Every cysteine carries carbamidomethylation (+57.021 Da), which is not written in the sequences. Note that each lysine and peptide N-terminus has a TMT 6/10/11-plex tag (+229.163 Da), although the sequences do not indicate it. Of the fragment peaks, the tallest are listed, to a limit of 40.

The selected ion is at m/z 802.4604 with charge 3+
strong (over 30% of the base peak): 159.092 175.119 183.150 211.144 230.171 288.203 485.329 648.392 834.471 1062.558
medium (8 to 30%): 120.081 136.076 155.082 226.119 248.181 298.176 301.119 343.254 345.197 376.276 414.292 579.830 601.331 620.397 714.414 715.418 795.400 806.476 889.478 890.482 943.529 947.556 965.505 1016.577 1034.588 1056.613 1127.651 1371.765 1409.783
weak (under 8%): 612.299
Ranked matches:
1. LAAYWLSPLVPGISQEIYR (good, 90%)
Chemical formula: C112[13C]4H178N25[15N]O29 | Calculated monoisotopic mass: 2404.3358 Da | Precursor error: +9.8 ppm | Explained intensity: 73% | Protein match: Methionine--tRNA ligase (metG, Q31P47) | Organism: Synechococcus elongatus | Measured neutral mass: 2404.359 Da
Identified fragments: [(175.119, "y1"), (795.400, "y6"), (965.505, "y8"), (1062.558, "y9"), (1371.765, "y12"), (343.254, "b1"), (414.292, "b2"), (485.329, "b3"), (648.392, "b4"), (834.471, "b5"), (947.556, "b6"), (1034.588, "b7"), (890.482, "y7-H2O"), (1016.577, "b7-H2O"), (620.397, "a4"), (806.476, "a5"), (155.082, "internal PG"), (183.150, "internal PL-CO"), (211.144, "internal PL"), (298.176, "internal LSP"), (612.299, "internal PGISQE"), (136.076, "immonium Y"), (159.092, "immonium W"), (230.171, "intact tag")]

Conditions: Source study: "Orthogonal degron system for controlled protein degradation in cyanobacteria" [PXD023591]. Sample source (organism): Synechococcus elongatus PCC 7942 = FACHB-805. Sample details: strain: PCC 7942; method: TMT labelling, nanoLC-MS/MS Q Exactive HF-X, HCD DDA; mixed conditions: uninduced, 2 h induced, 4 h induced degron system (3 replicates each). Digestion was done with trypsin.